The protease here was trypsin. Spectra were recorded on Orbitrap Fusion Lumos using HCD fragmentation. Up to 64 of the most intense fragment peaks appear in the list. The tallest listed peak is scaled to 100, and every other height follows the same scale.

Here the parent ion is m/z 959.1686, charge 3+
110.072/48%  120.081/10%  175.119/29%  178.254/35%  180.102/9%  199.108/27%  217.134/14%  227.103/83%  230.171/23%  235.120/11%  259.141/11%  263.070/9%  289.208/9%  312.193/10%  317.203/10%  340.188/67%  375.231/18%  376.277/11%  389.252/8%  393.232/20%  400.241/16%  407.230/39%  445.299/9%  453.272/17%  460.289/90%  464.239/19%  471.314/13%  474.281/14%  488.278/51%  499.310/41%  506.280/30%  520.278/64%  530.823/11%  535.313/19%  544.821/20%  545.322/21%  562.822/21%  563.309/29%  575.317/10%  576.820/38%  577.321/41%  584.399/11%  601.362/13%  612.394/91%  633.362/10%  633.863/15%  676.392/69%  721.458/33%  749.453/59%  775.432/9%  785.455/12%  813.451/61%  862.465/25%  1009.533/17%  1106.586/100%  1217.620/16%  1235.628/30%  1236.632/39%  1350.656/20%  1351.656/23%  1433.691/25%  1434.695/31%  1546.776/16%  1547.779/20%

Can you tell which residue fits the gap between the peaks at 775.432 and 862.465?
Subtraction gives 87.033, which matches the residue mass of serine (S) (87.032).

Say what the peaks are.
[(175.119, "y1"), (389.252, "y3"), (460.289, "y4"), (575.317, "y5"), (775.432, "y7"), (862.465, "y8"), (1009.533, "y9"), (1106.586, "y10"), (1235.628, "y11"), (1350.656, "y12"), (317.203, "b1"), (464.239, "b2"), (563.309, "b3"), (676.392, "b4"), (813.451, "b5"), (407.230, "b5++"), (520.278, "b7++"), (576.820, "b8++"), (633.362, "b9++"), (259.141, "y2-NH3"), (1217.620, "y11-H2O"), (1433.691, "y13-CH4SO"), (1546.776, "y14-CH4SO"), (400.241, "b2-CH4SO"), (499.310, "b3-CH4SO"), (612.394, "b4-CH4SO"), (749.453, "b5-CH4SO"), (289.208, "a1"), (535.313, "a3"), (785.455, "a5"), (199.108, "int PE-CO"), (227.103, "int PE"), (235.120, "int HP"), (263.070, "int M[Oxidation]D"), (340.188, "int PEL"), (453.272, "int PELL"), (110.072, "imm(H)"), (120.081, "imm(F)"), (230.171, "tag ion"), (577.321, "b8++ iso1"), (633.863, "b9++ iso1"), (1236.632, "y11 iso1"), (1351.656, "y12 iso1"), (1434.695, "y13-CH4SO iso1"), (1547.779, "y14-CH4SO iso1")]

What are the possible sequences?
[TMT6plex]-SM[Oxidation]VLHPELLLM[Oxidation]DEPFSSLDALTR, probability 99%